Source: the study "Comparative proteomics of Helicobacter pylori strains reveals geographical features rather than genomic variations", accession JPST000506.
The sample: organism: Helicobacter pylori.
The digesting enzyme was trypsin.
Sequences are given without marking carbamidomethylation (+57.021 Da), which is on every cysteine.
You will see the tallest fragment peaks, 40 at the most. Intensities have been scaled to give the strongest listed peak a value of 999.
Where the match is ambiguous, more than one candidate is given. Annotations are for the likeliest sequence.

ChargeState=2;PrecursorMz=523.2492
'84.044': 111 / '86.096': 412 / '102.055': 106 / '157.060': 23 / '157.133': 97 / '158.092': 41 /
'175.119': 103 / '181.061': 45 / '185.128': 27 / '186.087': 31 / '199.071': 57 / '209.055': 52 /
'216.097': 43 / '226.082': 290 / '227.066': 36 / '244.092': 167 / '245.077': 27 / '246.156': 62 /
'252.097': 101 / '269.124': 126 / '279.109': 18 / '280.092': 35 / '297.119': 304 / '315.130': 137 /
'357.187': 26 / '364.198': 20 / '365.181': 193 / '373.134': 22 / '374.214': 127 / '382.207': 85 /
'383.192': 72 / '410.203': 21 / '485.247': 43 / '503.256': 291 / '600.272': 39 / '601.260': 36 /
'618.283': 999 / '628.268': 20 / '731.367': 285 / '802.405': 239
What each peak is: 175.119 y1, 246.156 y2, 374.214 y3, 503.256 y4, 618.283 y5, 731.367 y6, 802.405 y7, 244.092 b2, 315.130 b3, 158.092 y1-NH3, 357.187 y3-NH3, 485.247 y4-H2O, 600.272 y5-H2O, 601.260 y5-NH3, 226.082 b2-H2O, 227.066 b2-NH3, 297.119 b3-H2O, 410.203 b4-H2O, 102.055 a1, 216.097 a2, 157.133 internal AI-CO, 185.128 internal AI, 186.087 internal NA, 245.077 internal DE, 373.134 internal DEQ, 84.044 imm. E-H2O, 86.096 imm. L/I
Top hit: ENAIDEQAR 0.99
Modified residues: none
Formula: C41H68N14O18
Monoisotopic mass: 1044.4836 Da
Error: +0.2 ppm
Bond coverage: 7 of 8
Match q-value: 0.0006
Measured neutral mass: 1044.484 Da
Stretches of unproven order: E1-N2